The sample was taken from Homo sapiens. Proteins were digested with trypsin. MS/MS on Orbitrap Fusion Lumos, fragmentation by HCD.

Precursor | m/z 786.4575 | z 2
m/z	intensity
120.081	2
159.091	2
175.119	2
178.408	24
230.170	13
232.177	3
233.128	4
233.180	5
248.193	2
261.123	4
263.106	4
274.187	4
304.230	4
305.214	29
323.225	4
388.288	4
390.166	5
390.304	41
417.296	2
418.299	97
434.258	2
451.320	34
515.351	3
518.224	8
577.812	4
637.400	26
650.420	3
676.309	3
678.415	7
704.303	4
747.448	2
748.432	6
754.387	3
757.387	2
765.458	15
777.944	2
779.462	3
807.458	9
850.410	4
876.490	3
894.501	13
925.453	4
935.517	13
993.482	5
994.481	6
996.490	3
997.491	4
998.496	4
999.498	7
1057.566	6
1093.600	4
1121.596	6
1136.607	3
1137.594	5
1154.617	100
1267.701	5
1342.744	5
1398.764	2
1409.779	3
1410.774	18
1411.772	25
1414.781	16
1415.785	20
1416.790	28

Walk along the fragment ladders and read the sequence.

The precursor at m/z 786.4575 with charge 2+ has a neutral mass of 1570.900 Da.

Here is the y series, read from the C-terminus and starting from water plus a proton (19.018):
y1 451.320: +432.302 = K(+304.21)
y2 637.400: +186.080 = W
y3 765.458: +128.058 = Q
y4 894.501: +129.043 = E
y5 1057.566: +163.065 = Y
y6 1154.617: +97.051 = P
Last y ion to MH+: 417.29 = L/I with the terminal +304.21

The b-ion series, read from the N-terminus, with a start of 1.007 (one proton):
b1 418.299: +417.292 = L/I with the terminal +304.21
b2 515.351: +97.052 = P
b3 678.415: +163.064 = Y
b4 807.458: +129.043 = E
b5 935.517: +128.059 = Q
b6 1121.596: +186.079 = W
Interval from the last b ion to the full peptide (MH+ less H2O): 432.30 = K(+304.21)

Answer: the peptide is [TMTpro]-LPYEQWK[TMTpro], with calculated mass 1570.900 Da. The mass differences alone cannot distinguish L from I.

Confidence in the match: 0.99
Fragment annotation: 451.320: y1 +K[TMTpro], 637.400: y2 +W, 765.458: y3 +Q, 894.501: y4 +E, 1057.566: y5 +Y, 1154.617: y6 +P, 577.812: y6^2, 418.299: b1 +[TMTpro]-L, 515.351: b2 +P, 678.415: b3 +Y, 807.458: b4 +E, 935.517: b5 +Q, 1121.596: b6 +W, 747.448: y3-H2O, 748.432: y3-NH3, 876.490: y4-H2O, 1136.607: y6-H2O, 1137.594: y6-NH3, 390.304: a1, 650.420: a3, 779.462: a4, 1093.600: a6, 777.944: parent-NH3^2, 233.128: internal PY-CO, 261.123: internal PY, 390.166: internal PYE, 518.224: internal PYEQ, 704.303: internal PYEQW, 159.091: W immonium, 305.214: whole tag